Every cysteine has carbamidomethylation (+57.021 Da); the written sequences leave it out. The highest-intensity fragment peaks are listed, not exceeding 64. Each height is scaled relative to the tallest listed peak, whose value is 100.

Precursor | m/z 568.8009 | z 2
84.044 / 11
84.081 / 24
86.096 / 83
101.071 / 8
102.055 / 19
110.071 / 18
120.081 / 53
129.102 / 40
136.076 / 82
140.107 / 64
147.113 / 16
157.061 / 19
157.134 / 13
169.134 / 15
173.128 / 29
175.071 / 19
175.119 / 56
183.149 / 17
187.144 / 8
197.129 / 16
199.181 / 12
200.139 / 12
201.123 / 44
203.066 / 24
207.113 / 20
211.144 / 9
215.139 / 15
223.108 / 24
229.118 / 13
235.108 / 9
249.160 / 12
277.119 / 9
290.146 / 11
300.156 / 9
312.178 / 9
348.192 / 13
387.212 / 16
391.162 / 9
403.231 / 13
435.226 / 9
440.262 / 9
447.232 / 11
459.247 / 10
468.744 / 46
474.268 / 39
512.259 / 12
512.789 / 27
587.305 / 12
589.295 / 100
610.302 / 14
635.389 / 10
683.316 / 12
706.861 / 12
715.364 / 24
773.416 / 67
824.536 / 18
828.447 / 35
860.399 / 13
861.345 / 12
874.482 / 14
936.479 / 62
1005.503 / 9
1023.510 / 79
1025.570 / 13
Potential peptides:
1. ISYK[Propionyl]DALDR [0.90]
Modifications: propionylation on K4 | Formula: C50H81N13O17 | Bonds covered: 8 of 8 | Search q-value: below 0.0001 | Protein match: Plectin (PLEC, Q15149) | Organism: Homo sapiens | Neutral mass: 1135.587 Da | Order not fixed by the main ion series: none
Peak assignments: 86.096 (imm. L/I), 136.076 (imm. Y), 173.128 (a2), 175.119 (y1), 201.123 (b2), 229.118 (int. LD), 290.146 (y2), 300.156 (int. K[Propionyl]D), 348.192 (int. YK[Propionyl]), 387.212 (y6++), 403.231 (y3), 435.226 (int. SYK[Propionyl]), 468.744 (y7++), 474.268 (y4), 512.259 (y8++), 589.295 (y5), 773.416 (y6), 936.479 (y7), 1005.503 (y8-H2O), 1023.510 (y8)

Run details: The study's record names Escherichia coli and Homo sapiens. Proteins were digested with trypsin. Peptides were fragmented with HCD and the spectra were recorded on Orbitrap Eclipse.